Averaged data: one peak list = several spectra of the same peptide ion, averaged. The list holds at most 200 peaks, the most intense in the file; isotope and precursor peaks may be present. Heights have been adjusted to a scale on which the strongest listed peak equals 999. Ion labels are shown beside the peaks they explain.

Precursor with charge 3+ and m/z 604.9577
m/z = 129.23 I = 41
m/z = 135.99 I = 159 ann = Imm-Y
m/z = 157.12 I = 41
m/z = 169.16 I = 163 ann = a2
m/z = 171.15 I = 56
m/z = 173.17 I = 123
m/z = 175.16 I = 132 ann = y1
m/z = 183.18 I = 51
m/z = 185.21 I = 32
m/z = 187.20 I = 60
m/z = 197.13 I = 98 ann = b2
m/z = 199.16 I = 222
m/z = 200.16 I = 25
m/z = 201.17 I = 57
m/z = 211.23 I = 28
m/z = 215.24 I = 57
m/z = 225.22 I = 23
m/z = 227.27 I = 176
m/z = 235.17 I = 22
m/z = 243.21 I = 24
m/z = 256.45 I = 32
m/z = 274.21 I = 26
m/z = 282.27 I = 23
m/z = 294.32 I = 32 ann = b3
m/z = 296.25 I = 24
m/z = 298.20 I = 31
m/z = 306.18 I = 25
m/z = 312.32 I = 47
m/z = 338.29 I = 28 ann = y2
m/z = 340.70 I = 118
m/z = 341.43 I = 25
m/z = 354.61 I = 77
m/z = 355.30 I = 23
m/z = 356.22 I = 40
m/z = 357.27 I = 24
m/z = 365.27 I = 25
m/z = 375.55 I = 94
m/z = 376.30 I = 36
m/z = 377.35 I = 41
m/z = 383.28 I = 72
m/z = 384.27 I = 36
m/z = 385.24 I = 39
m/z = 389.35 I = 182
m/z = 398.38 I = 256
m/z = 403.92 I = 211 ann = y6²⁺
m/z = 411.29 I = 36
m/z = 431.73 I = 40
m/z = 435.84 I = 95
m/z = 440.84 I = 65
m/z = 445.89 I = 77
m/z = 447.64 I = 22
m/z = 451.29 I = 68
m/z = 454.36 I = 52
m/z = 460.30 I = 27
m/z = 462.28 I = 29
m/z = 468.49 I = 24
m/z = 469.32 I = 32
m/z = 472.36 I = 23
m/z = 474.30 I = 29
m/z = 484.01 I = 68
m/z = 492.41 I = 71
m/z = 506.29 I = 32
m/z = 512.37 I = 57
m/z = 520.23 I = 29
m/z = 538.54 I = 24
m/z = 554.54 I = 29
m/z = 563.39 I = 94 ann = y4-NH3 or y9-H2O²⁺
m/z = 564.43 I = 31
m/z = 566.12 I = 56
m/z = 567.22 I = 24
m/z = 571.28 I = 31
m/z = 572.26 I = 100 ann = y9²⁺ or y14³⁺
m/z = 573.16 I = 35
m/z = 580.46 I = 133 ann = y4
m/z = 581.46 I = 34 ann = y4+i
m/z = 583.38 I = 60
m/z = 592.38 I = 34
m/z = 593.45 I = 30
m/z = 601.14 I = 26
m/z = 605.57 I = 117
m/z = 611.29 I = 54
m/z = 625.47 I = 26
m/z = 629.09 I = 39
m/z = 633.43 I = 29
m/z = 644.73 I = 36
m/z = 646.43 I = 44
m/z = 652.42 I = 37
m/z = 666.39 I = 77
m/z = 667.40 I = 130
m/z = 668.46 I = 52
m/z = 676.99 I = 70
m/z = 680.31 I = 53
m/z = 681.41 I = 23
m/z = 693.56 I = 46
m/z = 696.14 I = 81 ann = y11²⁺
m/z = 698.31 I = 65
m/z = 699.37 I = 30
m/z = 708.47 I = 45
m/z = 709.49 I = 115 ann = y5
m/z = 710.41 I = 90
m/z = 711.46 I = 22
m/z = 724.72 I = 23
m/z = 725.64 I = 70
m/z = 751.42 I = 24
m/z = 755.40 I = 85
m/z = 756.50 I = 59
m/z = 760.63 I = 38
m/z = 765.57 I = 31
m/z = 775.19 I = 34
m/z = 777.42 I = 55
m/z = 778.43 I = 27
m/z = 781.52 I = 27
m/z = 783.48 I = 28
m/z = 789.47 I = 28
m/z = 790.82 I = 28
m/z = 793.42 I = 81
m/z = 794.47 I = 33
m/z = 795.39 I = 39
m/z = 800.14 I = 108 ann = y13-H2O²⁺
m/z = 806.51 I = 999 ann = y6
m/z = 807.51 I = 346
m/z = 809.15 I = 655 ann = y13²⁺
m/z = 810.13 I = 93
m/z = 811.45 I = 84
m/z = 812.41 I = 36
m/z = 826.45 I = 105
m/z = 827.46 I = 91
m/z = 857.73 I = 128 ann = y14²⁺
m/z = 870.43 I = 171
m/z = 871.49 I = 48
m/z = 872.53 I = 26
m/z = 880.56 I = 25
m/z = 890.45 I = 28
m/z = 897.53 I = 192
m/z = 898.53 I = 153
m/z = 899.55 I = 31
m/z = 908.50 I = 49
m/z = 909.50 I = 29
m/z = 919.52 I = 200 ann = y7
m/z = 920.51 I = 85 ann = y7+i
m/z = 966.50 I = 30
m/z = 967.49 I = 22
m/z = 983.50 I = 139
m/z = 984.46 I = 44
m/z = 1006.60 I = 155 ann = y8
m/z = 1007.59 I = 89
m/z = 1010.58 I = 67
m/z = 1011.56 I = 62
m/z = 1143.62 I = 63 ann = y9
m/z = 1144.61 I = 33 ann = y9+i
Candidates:
- VPPESC[+57.0215]HSIPEELYR (99%)
Theoretical neutral mass: 1811.8512 Da
Share of listed intensity explained: 34%
Cleavages seen: 12 of 14

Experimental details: The analysed material came from Zea mays. How were the ions fragmented? By HCD. Fragments were measured at unit resolution, so match them within 0.5 m/z.